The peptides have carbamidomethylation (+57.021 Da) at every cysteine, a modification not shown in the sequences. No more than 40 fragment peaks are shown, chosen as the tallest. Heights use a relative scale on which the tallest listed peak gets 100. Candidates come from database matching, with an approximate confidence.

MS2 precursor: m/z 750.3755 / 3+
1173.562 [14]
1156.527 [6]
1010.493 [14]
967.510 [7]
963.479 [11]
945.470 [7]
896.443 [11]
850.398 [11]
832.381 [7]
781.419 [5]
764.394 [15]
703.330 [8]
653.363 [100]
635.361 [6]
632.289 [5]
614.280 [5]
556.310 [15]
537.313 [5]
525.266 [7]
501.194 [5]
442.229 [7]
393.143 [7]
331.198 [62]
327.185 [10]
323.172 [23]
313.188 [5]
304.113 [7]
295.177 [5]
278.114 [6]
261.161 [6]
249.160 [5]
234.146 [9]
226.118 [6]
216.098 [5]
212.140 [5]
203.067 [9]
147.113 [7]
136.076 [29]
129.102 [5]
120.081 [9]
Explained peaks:
F immonium 120.081
y(1)-H2O+ 129.102
Y immonium 136.076
y(1)+ 147.113
b(2)+ 203.067
int SQ 216.098
int QP 226.118
y(2)+ 234.146
int FL 261.161
int YN 278.114
b(3)+ 304.113
y(3)-H2O+ 313.188
int QPP 323.172
y(6)++ 327.185
y(3)+ 331.198
int YND 393.143
y(4)-NH3+ 442.229
b(5)-H2O+ 501.194
y(5)+ 556.310
b(6)-H2O+ 614.280
b(6)+ 632.289
y(6)+ 653.363
b(7)+ 703.330
y(7)-NH3+ 764.394
y(7)+ 781.419
b(8)-H2O+ 832.381
b(8)+ 850.398
y(8)+ 896.443
b(9)-H2O+ 945.470
b(9)+ 963.479
y(9)+ 1010.493
y(10)-NH3+ 1156.527
y(10)+ 1173.562
Likeliest peptide: SN[Deamidated]TSQLAFLLYNDQPPQPSK
Chance of being right: 98%
Modifications: deamidation on N2
Elemental formula: C100H153N25O34
Monoisotopic mass: 2248.1012 Da
Precursor mass error: +1.6 ppm
Intensity explained: 92%
Backbone bonds with an ion: 15 of 19
Protein: Deoxyribonuclease-2-alpha (DNASE2, O00115)
Observed mass: 2248.105 Da
Stretches of unproven order: S1-N2, S4-L6, P16-Q17

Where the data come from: The sample comes from Homo sapiens. Proteins were cut into peptides with trypsin. Peptide fragmentation: HCD.